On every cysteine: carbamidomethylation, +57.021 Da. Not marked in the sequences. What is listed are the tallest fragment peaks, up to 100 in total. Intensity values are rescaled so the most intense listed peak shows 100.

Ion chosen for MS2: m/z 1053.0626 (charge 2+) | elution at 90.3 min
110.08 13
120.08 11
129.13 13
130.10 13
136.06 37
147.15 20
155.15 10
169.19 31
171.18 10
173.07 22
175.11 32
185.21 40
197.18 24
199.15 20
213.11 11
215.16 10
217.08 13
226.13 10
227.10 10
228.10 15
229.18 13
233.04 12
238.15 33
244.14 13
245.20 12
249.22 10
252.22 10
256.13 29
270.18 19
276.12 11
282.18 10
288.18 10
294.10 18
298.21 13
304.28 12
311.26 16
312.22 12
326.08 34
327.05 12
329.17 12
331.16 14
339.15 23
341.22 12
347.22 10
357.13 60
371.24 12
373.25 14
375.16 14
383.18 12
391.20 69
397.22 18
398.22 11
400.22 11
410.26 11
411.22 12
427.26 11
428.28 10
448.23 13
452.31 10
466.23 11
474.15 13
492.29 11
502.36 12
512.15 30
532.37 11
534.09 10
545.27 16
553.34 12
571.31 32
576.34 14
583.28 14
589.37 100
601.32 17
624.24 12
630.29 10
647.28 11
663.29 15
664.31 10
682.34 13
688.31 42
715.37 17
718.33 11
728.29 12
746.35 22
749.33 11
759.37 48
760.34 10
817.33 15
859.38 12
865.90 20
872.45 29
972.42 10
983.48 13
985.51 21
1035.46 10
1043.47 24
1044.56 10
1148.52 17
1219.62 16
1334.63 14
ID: ATTTPVEADAYLIAVPTPFK
Confidence: 99%
Calculated monoisotopic mass: 2104.1092 Da; Precursor mass error: +0.7 ppm; Share of listed intensity explained: 39%; Bond coverage: 15 of 19; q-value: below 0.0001; Measured neutral mass: 2104.111 Da; Stretches of unproven order: A1-T2, P5-V6, E7-A8
Labelled peaks:
147.15,y1
294.10,y2
391.20,y3
492.29,y4
589.37,y5
688.31,y6
759.37,y7
872.45,y8
985.51,y9
1148.52,y10
1219.62,y11
1334.63,y12
865.90,y16 2+
173.07,b2
375.16,b4
571.31,b6
276.12,y2-H2O
256.13,b3-H2O
357.13,b4-H2O
553.34,b6-H2O
682.34,b7-H2O
347.22,a4
120.08,Imm-F
136.06,Imm-Y
760.34,y7 13C

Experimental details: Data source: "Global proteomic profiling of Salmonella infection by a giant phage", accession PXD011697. Organism(s): Salmonella phage SPN3US. Protease: trypsin. MS instrument: Orbitrap Fusion Lumos. Fragment tolerance: 0.5 m/z.